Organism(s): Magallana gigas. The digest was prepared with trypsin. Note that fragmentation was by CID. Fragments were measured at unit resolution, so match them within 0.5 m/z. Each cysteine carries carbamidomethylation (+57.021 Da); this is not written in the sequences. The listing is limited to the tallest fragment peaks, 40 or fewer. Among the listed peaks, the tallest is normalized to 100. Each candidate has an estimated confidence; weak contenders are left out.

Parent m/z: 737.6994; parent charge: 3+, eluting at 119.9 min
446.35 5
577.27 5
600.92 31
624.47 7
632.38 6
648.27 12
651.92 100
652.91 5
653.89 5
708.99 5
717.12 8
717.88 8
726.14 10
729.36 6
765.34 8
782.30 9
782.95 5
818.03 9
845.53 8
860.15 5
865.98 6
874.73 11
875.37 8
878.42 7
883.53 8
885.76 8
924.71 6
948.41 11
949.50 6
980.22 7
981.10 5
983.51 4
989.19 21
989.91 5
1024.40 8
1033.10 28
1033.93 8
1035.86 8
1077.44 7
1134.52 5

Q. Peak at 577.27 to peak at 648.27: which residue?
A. A gap of 71.00 fits alanine (A), residue mass 71.04.

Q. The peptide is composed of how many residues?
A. It contains 20 residues.

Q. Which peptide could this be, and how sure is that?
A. SFEELKTELGEGNEAMSLVK (99%)

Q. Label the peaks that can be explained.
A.
- 577.27: y5
- 624.47: y12++
- 632.38: b11++
- 648.27: y6
- 651.92: b12-H2O++
- 717.88: b13++
- 782.30: b14++
- 818.03: b15++
- 860.15: y16++
- 874.73: b16-H2O++ or b16-NH3++
- 883.53: b16++
- 924.71: y17++
- 948.41: y9
- 949.50: y9 13C
- 983.51: b18++
- 989.19: y18++
- 1033.10: b19++